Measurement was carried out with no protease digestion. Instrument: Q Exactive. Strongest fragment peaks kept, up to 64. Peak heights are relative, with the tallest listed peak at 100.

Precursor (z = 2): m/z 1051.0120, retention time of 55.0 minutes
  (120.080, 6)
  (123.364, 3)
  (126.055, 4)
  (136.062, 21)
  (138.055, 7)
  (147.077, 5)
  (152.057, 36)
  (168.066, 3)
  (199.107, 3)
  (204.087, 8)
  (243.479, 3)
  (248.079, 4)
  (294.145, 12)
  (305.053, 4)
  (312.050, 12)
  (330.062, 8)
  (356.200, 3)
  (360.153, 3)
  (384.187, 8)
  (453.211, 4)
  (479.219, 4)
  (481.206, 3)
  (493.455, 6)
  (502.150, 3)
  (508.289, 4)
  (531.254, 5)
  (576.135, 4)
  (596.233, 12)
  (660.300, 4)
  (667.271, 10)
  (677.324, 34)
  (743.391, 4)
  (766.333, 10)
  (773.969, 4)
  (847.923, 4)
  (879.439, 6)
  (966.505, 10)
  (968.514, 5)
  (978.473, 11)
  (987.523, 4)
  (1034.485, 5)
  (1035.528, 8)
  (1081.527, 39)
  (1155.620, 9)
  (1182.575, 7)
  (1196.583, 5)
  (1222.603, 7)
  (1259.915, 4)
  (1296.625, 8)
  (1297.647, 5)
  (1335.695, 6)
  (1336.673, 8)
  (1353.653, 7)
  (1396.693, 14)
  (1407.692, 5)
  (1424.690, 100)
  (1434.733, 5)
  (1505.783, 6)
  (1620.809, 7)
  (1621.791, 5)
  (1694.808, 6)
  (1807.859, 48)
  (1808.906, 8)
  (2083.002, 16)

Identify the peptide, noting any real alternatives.
IDDHDAVLRFNGAPTANFQ
Conf.: very strong
Other possibilities: none in contention

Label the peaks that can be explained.
1424.690	b13
1807.859	b17
677.324	y6
1396.693	a13
294.145	y2
596.233	b5
766.333	b7
667.271	b6
1035.528	b9
384.187	int(PTAN)
1296.625	b11
1222.603	y11
1620.809	y15
1182.575	b10
1353.653	b12
879.439	y16 2+
1505.783	y14
1335.695	y12
120.080	imm F
147.077	y1
1434.733	y13
1407.692	b13-NH3
531.254	int(PTANF)
660.300	y6-NH3
453.211	a4
479.219	y4
481.206	b4
199.107	int(PT)